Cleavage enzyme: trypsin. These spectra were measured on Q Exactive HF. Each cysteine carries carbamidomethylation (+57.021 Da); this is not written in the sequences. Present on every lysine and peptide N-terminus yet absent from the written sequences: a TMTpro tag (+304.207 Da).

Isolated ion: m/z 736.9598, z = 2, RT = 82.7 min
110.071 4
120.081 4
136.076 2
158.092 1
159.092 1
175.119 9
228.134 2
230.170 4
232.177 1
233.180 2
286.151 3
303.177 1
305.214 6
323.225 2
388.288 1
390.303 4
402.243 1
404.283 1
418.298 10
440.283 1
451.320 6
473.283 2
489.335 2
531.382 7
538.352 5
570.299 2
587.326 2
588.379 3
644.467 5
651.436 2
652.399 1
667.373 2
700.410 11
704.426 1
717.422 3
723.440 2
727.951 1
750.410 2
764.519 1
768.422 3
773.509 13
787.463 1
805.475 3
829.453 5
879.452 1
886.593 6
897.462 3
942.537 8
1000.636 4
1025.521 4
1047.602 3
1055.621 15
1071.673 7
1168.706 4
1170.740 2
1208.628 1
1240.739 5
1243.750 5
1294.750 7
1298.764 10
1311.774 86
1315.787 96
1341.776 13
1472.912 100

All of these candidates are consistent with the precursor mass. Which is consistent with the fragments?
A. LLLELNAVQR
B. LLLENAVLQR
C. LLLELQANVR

A, which is LLLELNAVQR. Ion matches (b and y): 17 for A, 11 for B and 11 for C.

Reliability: 0.99
Peaks accounted for:
p	1472.912
y9	1055.621
b4	773.509
y6	700.410
b1	418.298
y1	175.119
y8	942.537
b7	1071.673
b2	531.382
b5	886.593
whole tag	305.214
b3	644.467
y7	829.453
a1	390.303
b6	1000.636
y2-17	286.151
b8	1170.740
y5	587.326
y4	473.283
y5-17	570.299
y3	402.243
y2	303.177
p-18^2	727.951
y1-17	158.092